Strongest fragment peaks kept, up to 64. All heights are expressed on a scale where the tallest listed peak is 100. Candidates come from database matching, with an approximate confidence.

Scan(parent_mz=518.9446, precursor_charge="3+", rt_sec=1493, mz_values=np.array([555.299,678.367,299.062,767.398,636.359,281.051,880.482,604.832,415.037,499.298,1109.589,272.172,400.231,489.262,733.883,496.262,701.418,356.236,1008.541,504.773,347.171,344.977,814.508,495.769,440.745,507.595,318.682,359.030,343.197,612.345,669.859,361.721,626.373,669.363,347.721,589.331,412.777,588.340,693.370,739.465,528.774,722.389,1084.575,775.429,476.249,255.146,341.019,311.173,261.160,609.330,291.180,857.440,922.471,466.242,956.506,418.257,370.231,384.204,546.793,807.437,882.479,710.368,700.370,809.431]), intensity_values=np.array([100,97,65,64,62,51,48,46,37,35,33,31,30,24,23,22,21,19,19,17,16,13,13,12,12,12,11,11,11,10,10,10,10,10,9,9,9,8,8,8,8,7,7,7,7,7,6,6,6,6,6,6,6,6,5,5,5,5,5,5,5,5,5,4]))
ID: AQFVTQLMHVQPR
Confidence: 99%
Error: -1.1 ppm
Bond coverage: 10 of 12
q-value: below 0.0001
From protein: Protein translocase subunit SecA (secA, Q1D1H8)
Protein positions: 850-862
Residues the ladder does not order: A1-Q2, P12-R13
Fragment assignments:
- y9²⁺, 555.30
- y11²⁺, 678.37
- y6, 767.40
- y5, 636.36
- y7, 880.48
- y10²⁺, 604.83
- y4, 499.30
- y9, 1109.59
- y2, 272.17
- y3, 400.23
- y12-NH3²⁺, 733.88
- y8-NH3²⁺, 496.26
- y8, 1008.54
- y8²⁺, 504.77
- b3, 347.17
- y7²⁺, 440.75
- y5²⁺, 318.68
- TQL internal, 343.20
- y11-NH3²⁺, 669.86
- y11-H2O²⁺, 669.36
- b9²⁺, 528.77
- QFVT internal, 476.25
- y2-NH3, 255.15
- y6²⁺, 384.20

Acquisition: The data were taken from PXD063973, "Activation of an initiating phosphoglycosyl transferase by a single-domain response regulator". Origin (species): Myxococcus xanthus DK 1622. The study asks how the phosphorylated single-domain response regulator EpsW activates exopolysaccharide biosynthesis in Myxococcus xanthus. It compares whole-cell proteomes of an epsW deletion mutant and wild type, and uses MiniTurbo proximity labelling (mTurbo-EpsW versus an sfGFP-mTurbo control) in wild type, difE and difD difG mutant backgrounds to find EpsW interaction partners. Experimental condition: strain: DK1622 background; material: cells. Proteins were digested with trypsin. For these measurements the instrument was Orbitrap Exploris 480 and fragmentation was done by HCD.